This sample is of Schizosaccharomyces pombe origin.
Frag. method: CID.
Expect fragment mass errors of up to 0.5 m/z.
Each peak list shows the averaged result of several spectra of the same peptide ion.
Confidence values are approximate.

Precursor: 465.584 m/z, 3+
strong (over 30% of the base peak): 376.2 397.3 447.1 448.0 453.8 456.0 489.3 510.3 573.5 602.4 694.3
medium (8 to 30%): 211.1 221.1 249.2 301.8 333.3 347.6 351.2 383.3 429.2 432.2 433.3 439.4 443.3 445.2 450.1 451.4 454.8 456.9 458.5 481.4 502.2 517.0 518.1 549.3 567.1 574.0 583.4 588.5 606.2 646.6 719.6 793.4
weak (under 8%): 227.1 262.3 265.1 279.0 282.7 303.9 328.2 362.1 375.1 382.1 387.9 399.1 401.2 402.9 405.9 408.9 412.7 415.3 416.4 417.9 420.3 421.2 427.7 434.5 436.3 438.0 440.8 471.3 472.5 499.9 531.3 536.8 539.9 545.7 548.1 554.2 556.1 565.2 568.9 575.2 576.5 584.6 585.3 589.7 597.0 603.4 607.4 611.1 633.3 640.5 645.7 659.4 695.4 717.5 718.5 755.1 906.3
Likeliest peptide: HEALNEVLLNSR (99%)
PTMs: none
Monoisotopic mass: 1393.7314 Da
Bond coverage: 4 of 11
Protein: Mo25-like protein (pmo25, Q9P7Q8)
Organism: Schizosaccharomyces pombe
Peak identities:
| m/z | ion |
|---|---|
| 376.2 | y_3 |
| 489.3 | y_4 |
| 602.4 | y_5 |
| 301.8 | y_5++ |
| 351.2 | y_6++ |
| 694.3 | b_6 |
| 347.6 | b_6++ |
| 793.4 | b_7 |
| 397.3 | b_7++ |
| 453.8 | b_8++ |
| 510.3 | b_9++ |
| 471.3 | y_4-H2O |
| 249.2 | b_2-H2O |
| 603.4 | y_5 iso1 |
| 695.4 | b_6 iso1 |